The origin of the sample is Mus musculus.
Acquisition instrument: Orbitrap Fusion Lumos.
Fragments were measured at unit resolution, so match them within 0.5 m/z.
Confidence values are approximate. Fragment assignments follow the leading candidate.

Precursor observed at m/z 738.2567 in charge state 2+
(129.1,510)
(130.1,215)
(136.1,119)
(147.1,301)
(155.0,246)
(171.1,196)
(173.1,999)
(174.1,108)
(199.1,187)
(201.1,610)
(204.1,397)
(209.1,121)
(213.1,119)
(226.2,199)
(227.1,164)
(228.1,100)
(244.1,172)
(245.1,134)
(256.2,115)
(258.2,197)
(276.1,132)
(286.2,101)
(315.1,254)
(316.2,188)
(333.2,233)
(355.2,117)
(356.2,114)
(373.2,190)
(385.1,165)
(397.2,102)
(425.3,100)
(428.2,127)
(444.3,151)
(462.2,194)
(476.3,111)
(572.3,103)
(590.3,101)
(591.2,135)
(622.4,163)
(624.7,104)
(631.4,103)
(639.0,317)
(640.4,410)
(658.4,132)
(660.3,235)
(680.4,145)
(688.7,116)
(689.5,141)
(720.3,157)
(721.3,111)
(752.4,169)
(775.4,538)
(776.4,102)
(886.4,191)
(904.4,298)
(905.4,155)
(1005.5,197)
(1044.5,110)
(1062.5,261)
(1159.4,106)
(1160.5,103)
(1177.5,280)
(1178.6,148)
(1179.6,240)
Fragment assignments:
147.1  y1 +K
204.1  y2 +G
333.2  y3 +E
462.2  y4 +E
591.2  y5 +E
201.1  b2 +AE
373.2  b4 +DG
129.1  y1-H2O
660.3  y6-H3PO4
775.4  y7-H3PO4
904.4  y8-H3PO4
1005.5  y9-H3PO4
1062.5  y10-H3PO4
1177.5  y11-H3PO4
355.2  b4-H2O
173.1  a2
689.5  prec-H3PO4^2
776.4  y7-H3PO4 isotope
905.4  y8-H3PO4 isotope
1178.6  y11-H3PO4 isotope
Sequence: AEDGTEDS(ph)EEEGK - 0.90; else AEDGT(ph)EDSEEEGK - 0.10
Modifications: phosphorylation on S8 | Chemical formula: C53H83N14O33P | Theoretical neutral mass: 1474.4985 Da | Mass error: +0.3 ppm | Matched intensity: 47% | Protein: Inactive tyrosine-protein kinase PEAK1 (Peak1, Q69Z38) | Position in protein: 1403-1415 | Taxon: Mus musculus | Neutral mass: 1474.499 Da | Order not shown by the fragments: A1-E2, D3-G4, T5-S8